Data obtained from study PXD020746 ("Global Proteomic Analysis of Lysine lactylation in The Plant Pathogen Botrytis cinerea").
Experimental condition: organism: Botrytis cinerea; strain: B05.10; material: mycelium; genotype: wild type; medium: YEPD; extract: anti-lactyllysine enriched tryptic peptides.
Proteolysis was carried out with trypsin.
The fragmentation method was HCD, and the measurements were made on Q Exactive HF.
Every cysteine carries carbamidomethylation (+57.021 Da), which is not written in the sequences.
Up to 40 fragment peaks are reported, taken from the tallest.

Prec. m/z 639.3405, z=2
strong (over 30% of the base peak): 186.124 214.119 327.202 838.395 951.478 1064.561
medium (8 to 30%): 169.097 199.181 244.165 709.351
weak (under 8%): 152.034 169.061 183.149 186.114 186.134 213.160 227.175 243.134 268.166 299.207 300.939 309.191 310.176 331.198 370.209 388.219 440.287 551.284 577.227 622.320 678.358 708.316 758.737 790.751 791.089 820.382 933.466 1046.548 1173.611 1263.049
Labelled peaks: 244.17 y2 +PK, 331.20 y3 +S, 388.22 y4 +G, 622.32 y6 +SF, 709.35 y7 +S, 838.40 y8 +E, 951.48 y9 +I, 1064.56 y10 +L, 214.12 b2 +NV, 327.20 b3 +L, 440.29 b4 +I, 370.21 y4-H2O, 820.38 y8-H2O, 933.47 y9-H2O, 1046.55 y10-H2O, 309.19 b3-H2O, 310.18 b3-NH3, 186.12 a2, 299.21 a3, 199.18 int(LI-CO), 213.16 int(VL), 227.18 int(LI), 243.13 int(IE)
Candidates:
* NVLIESSFGSPK 50%
* NVLIESAYGSPK 40%
Neutral mass: 1276.666 Da